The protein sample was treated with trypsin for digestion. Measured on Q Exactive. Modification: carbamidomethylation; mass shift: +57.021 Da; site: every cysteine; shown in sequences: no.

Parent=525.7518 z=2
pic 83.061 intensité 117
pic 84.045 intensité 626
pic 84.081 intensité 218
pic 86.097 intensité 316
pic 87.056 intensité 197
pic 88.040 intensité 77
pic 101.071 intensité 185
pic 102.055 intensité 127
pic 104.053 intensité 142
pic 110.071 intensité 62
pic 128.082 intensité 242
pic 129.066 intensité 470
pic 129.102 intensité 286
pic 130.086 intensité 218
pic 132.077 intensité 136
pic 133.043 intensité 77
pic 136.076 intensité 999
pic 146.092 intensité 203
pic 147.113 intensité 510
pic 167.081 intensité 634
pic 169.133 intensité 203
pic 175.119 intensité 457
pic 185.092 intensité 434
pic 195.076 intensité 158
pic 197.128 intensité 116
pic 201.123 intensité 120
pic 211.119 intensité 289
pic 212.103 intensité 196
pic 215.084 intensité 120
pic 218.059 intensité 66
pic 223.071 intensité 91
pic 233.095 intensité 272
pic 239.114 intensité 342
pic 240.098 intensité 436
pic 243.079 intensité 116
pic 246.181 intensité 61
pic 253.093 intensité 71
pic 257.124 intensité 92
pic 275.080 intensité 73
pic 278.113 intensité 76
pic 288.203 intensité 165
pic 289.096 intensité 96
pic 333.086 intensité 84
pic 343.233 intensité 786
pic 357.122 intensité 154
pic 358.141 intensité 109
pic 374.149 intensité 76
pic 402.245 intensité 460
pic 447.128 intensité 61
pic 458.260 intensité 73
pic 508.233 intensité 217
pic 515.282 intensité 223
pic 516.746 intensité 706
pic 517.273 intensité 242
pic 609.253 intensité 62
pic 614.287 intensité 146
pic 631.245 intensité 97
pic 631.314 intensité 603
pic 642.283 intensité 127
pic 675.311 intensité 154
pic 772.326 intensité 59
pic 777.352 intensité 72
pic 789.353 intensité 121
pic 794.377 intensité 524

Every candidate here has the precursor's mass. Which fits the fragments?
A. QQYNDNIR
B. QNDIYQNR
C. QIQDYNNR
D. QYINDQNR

A

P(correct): 99%
Fragment ions:
- 84.05: Imm-Q-NH3
- 86.10: Imm-L/I
- 87.06: Imm-N
- 88.04: Imm-D
- 101.07: a(1)
- 136.08: Imm-Y
- 175.12: y(1)
- 239.11: b(2)-H2O
- 240.10: b(2)-NH3
- 257.12: b(2)
- 288.20: y(2)
- 402.25: y(3)
- 516.75: parent-H2O++
- 517.27: y(4)
- 614.29: y(5)-NH3
- 631.25: b(5)-H2O
- 631.31: y(5)
- 777.35: y(6)-NH3
- 794.38: y(6)
Another precursor seems to contribute: EMNCGDPVK, charge 2, m/z 525.22; its peaks: y(1) 147.11, y(2) 246.18, y(3) 343.23, y(4) 458.26, y(5) 515.28, y(6) 675.31, y(7) 789.35